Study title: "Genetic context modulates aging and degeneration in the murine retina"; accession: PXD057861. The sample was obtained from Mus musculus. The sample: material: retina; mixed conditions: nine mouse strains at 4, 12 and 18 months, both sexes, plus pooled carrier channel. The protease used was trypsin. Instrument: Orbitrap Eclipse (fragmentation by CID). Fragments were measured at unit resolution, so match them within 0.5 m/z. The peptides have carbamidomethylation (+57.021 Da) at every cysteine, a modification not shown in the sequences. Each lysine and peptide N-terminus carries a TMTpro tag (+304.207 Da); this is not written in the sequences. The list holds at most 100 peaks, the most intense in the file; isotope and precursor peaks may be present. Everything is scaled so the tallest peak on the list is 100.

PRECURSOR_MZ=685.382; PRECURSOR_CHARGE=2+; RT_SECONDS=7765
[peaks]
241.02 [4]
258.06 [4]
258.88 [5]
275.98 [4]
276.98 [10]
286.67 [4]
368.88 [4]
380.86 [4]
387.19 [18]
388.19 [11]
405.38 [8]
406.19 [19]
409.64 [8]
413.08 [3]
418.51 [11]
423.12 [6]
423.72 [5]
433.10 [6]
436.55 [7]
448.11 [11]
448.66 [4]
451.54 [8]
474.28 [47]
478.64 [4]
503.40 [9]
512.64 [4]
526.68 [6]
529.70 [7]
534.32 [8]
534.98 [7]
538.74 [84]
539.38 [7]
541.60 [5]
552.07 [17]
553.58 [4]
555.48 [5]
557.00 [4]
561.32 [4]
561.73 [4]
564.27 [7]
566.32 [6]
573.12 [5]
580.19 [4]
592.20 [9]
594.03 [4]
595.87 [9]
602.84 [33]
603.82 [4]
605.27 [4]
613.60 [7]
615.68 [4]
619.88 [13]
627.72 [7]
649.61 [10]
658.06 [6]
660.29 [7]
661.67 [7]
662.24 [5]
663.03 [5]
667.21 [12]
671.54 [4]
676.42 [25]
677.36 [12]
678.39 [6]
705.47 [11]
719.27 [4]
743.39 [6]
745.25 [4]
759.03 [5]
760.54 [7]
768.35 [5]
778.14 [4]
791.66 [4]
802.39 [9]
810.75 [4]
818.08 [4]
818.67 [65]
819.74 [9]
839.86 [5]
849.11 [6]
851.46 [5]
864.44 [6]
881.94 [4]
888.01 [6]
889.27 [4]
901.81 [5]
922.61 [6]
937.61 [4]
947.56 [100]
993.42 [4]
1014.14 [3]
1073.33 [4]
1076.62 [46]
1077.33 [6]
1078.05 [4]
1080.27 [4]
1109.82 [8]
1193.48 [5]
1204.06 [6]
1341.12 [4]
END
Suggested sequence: ISSLLEEQF
ID confidence: 0.99
PTMs: only the fixed ones
Elemental formula: C56[13C]7H101N11[15N]2O20
Calculated mass: 1368.7461 Da
Explained intensity: 34%
Cleavages seen: 6 of 8
Order not fixed by the main ion series: Q8-F9
Ions assigned:
947.56 b6
818.67 b5
1076.62 b7
676.42 p-H2O²⁺
406.19 y3-NH3
552.07 y4
705.47 b4
418.51 b1
276.98 y2-NH3
592.20 b3
819.74 b5 13C
564.27 a3
423.12 y3